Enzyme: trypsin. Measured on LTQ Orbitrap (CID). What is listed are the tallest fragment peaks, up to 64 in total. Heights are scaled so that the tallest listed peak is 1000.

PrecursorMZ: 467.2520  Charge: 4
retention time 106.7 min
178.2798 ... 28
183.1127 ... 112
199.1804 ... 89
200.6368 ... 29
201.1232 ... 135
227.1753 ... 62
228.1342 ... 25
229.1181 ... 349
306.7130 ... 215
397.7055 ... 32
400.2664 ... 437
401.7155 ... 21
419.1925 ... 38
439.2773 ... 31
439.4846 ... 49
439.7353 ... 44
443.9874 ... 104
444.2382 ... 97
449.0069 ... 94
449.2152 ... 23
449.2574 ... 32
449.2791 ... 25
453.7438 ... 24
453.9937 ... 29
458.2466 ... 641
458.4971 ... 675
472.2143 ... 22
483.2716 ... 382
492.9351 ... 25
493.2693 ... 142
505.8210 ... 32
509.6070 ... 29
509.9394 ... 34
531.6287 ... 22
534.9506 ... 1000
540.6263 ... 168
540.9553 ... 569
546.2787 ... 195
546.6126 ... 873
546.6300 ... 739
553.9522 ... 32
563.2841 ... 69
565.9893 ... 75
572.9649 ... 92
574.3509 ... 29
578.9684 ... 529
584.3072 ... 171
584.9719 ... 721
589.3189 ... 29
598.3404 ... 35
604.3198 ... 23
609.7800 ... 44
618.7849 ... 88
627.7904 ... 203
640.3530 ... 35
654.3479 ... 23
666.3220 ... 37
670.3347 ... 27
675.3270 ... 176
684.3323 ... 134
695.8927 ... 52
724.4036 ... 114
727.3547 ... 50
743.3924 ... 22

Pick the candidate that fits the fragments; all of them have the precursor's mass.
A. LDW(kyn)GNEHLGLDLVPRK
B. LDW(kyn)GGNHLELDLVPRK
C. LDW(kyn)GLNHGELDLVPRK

Option: A; peptide: LDW(kyn)GNEHLGLDLVPRK.

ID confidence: strong
Fragment matches: 200.64 y3 2+, 201.12 a2, 229.12 b2, 306.71 y5 2+, 400.27 y3, 419.19 b3, 449.28 y8 2+, 483.27 y13 3+, 505.82 y9 2+, 546.63 y14 3+, 574.35 y10 2+, 584.97 y15 3+, 618.78 b11-H2O 2+, 627.79 b11 2+, 675.33 b12-H2O 2+, 684.33 b12 2+, 695.89 y12 2+, 724.40 y13 2+